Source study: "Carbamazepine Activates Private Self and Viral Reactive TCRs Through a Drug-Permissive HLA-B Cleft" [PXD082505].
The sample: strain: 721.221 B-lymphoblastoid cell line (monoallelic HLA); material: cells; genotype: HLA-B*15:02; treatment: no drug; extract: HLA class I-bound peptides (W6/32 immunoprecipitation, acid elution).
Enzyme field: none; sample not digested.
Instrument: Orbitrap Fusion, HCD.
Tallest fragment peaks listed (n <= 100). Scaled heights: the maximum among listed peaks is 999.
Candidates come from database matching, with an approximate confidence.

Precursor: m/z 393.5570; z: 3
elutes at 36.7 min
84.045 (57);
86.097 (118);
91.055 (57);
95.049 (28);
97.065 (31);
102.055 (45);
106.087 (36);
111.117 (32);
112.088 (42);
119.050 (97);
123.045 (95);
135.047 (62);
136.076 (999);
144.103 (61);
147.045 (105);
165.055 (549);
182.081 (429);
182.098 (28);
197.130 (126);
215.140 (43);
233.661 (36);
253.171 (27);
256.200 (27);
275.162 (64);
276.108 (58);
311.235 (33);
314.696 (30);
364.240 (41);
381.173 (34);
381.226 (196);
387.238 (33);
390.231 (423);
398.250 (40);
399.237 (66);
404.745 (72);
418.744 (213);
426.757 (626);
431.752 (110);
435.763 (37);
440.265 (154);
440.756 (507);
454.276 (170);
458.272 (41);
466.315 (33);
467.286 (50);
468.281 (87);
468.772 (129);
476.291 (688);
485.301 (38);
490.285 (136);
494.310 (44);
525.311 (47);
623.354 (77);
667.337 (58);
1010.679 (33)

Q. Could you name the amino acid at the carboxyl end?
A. Y (tyrosine).

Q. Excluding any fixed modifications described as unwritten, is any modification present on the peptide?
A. No, nothing to report.

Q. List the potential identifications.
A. EIRIERTVY, probability 0.99

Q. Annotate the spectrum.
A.
ion	m/z
Imm-Y	136.08
b7-H2O++	440.76
y1	182.08
b6-H2O++	390.23
b3-H2O	381.23
b8-H2O++	490.29
y7++	468.77
Imm-L/I	86.10
b5-H2O	623.35
b3	399.24
y5	667.34
Imm-E-H2O	84.05
y8++	525.31
a1	102.06
b4-H2O	494.31
a2	215.14
Imm-R-NH3	112.09

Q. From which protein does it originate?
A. Autophagy-related protein 2 homolog B (ATG2B, Q96BY7), residues 189 to 197.

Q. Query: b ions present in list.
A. b3.